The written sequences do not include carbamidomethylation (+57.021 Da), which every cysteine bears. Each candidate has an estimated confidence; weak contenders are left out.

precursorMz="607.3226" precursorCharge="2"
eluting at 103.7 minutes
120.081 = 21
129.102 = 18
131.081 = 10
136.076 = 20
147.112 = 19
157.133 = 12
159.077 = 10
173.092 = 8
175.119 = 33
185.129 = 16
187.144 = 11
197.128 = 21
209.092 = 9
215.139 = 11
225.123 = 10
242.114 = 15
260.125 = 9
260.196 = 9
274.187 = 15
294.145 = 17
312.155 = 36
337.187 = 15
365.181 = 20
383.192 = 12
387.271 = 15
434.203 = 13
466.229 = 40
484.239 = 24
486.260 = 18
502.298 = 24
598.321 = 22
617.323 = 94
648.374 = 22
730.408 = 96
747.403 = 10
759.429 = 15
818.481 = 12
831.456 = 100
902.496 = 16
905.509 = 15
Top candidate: [-17.0265]-QLSATLDDIVR (99%)
Modified residues: cyclisation to pyroglutamate on the N-terminus
Elemental formula: C52H88N14O19
Theoretical neutral mass: 1212.6350 Da
Intensity explained: 75%
Observed mass: 1212.631 Da
Order not shown by the fragments: Q1-L2
Assigned peaks:
831.456,y7+
730.408,y6+
617.323,y5+
466.229,b5-H2O+
312.155,b3+
175.119,y1+
502.298,y4+
484.239,b5+
598.321,parent-H2O++
197.128,a2+
365.181,b4-H2O+
486.260,y9-H2O++
294.145,b3-H2O+
902.496,y8+
274.187,y2+
387.271,y3+
242.114,internal SAT-H2O
383.192,b4+
215.139,internal TL
187.144,internal TL-CO
159.077,internal SA
131.081,internal SA-CO
225.123,b2+
260.125,internal SAT
173.092,internal AT

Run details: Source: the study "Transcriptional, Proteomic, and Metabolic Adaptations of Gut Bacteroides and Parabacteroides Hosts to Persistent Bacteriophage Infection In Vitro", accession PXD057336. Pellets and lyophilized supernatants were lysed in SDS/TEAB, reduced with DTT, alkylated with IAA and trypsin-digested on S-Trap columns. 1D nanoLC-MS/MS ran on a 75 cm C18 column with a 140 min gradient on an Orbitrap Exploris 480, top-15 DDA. Proteolysis: trypsin. For these measurements the instrument was Orbitrap Exploris 480 and fragmentation was done by HCD.